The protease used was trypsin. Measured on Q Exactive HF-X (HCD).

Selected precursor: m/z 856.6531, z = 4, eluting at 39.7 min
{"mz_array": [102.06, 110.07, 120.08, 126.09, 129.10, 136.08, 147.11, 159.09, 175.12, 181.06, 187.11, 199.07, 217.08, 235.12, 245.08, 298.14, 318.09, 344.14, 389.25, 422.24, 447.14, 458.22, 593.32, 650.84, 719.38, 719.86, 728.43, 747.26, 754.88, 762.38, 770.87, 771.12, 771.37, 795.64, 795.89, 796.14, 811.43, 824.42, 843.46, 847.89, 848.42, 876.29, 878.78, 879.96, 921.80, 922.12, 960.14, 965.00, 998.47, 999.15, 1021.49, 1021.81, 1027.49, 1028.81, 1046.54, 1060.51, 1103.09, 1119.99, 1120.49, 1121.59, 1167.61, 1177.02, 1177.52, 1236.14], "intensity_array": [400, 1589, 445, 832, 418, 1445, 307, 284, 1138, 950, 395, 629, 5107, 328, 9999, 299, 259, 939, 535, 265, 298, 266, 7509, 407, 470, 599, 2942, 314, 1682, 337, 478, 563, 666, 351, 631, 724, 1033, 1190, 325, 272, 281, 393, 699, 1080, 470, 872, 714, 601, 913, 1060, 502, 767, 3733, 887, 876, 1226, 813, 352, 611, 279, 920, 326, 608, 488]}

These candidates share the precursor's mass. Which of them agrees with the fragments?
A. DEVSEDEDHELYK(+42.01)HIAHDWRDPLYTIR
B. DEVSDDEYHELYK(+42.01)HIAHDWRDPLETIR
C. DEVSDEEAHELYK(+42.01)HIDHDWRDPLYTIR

It is B, DEVSDDEYHELYK(+42.01)HIAHDWRDPLETIR. b and y ions matched to peaks: 7 for A, 26 for B and 8 for C.

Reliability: 0.99
Fragment matches: imm E (102.06) | imm H (110.07) | imm K(ac)-17 (126.09) | imm Y (136.08) | imm W (159.09) | y1 (175.12) | internal VS (187.11) | a2 (217.08) | b2 (245.08) | internal SDD (318.09) | b3 (344.14) | y3 (389.25) | y7(2+) (422.24) | internal SDDE (447.14) | internal DWR (458.22) | y9(2+) (593.32) | y10(2+) (650.84) | y11(2+) (719.38) | y6 (728.43) | y12(2+) (754.88) | y24(4+) (770.87) | y24(4+) M+1 (771.12) | y24(4+) M+2 (771.37) | y25(4+) (795.64) | y25(4+) M+1 (795.89) | y25(4+) M+2 (796.14) | y13(2+) (811.43) | y19(3+) (824.42) | y7 (843.46) | y20(3+) (878.78) | y14(2+) (879.96) | y21(3+) (921.80) | y21(3+) M+1 (922.12) | y22(3+) (960.14) | y15(2+) (965.00) | y23(3+) (998.47) | y24(3+) (1027.49) | y16(2+) (1046.54) | y25(3+) (1060.51) | y17(2+) (1103.09) | b18(2+) (1119.99) | y18(2+) (1167.61) | y19(2+) (1236.14)